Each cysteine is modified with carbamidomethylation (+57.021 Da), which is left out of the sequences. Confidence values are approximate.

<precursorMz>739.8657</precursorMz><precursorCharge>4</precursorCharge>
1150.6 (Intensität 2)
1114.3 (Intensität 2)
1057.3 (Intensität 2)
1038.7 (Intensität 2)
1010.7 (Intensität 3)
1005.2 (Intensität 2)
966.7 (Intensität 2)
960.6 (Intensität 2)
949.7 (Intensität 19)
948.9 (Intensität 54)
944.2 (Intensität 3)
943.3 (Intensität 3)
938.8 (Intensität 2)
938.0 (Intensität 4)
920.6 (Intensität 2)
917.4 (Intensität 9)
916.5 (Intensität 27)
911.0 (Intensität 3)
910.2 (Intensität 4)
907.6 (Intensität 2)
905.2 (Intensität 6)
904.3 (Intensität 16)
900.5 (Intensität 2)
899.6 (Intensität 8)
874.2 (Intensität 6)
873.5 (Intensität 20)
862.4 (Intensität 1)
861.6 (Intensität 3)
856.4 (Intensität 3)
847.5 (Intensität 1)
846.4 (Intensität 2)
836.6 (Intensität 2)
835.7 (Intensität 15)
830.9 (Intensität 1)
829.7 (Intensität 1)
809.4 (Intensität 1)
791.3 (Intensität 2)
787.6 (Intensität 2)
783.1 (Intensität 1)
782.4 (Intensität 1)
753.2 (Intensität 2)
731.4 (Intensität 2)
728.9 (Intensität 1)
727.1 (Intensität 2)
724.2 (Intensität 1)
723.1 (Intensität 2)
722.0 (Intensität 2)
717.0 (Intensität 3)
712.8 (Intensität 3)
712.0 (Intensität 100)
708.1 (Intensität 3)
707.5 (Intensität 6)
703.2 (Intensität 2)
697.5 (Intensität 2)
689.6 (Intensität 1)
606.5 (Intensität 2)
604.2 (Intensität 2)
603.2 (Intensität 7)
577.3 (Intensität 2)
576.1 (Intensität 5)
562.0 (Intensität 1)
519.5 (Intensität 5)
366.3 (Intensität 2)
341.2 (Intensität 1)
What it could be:
1. IPENPREWQPEQLQTTYDAIREDK (confidence 99%)
Modified residues: none
Chemical formula: C129H198N36O44
Calculated mass: 2955.4363 Da
Error: -0.9 ppm
Explained intensity: 33%
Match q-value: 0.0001
Protein match: Large ribosomal subunit protein uL3m (Tb03.5L5.850, Q580R4)
Residues: 77-100
Taxon: Trypanosoma brucei
Annotation: b(6) 707.5, y(12)²⁺ 727.1, y(6) 731.4, y(7) 846.4, y(7) isotope 847.5, b(14)²⁺ or y(21)³⁺ 873.5, y(15)²⁺ 904.3, y(22)³⁺ 916.5, y(23)³⁺ 948.9, b(9) 1150.6

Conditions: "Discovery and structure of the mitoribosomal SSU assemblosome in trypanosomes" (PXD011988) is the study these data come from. Material from Trypanosoma brucei brucei TREU927 was analysed. Experimental condition: strain: TREU927; material: affinity-purified mitoribosomal small subunit assembly intermediate. Proteins were subjected to digestion with trypsin. Measured on LTQ Orbitrap Elite. Fragment tolerance: 0.5 m/z.